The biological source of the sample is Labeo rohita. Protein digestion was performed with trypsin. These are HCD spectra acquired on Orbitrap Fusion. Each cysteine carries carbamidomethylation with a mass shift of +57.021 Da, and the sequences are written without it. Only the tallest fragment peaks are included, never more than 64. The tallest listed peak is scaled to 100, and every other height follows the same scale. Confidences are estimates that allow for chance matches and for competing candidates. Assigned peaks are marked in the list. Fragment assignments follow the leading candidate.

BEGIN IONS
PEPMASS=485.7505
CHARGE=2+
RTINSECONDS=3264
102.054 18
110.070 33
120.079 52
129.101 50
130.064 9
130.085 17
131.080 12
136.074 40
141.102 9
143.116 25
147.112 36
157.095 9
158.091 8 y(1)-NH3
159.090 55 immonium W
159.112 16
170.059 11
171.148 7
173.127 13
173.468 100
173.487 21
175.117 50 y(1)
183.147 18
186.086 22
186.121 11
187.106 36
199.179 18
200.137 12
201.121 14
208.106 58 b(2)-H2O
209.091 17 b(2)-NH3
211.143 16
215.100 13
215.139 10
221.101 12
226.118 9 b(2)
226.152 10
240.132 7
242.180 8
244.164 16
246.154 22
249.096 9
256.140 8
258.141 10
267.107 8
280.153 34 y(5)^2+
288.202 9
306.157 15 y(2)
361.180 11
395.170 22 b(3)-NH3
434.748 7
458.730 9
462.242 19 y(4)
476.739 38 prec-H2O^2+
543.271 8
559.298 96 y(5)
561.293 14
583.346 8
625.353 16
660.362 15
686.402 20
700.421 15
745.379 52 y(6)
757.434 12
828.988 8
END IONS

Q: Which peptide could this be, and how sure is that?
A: QPWPGVMR
Reliability: good, 95%
Alternatives: none

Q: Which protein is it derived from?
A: Acetyl-coenzyme A synthetase (ROHU_030178, A0A498LU80), residues 630 to 637 (shared; other genes: 1).